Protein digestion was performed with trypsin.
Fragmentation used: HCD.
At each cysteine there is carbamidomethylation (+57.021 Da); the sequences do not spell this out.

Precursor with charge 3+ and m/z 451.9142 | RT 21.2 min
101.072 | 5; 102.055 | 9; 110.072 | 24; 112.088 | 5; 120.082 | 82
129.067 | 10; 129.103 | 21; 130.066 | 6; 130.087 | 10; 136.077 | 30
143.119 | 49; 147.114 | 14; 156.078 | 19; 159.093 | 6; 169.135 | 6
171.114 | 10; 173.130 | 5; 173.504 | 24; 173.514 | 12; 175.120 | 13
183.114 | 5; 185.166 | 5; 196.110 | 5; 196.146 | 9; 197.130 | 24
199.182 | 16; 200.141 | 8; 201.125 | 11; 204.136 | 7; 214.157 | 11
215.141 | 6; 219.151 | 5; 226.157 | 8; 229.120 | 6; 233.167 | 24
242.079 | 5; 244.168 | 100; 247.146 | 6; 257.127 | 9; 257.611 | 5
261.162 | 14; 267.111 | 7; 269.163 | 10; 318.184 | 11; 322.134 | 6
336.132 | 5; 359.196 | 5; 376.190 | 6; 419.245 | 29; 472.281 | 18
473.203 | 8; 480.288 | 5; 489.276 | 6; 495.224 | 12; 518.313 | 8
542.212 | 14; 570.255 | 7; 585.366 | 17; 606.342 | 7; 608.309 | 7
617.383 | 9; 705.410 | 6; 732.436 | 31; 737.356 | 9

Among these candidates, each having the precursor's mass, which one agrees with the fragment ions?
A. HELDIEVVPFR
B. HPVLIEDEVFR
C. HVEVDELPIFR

Answer: A

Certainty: high, 99%
Labelled peaks:
- E immonium, 102.055
- H immonium, 110.072
- R-17 immonium, 112.088
- F immonium, 120.082
- y1, 175.120
- b2, 267.111
- y3, 419.245
- b4, 495.224
- y4, 518.313
- b5, 608.309
- y5, 617.383
- b6, 737.356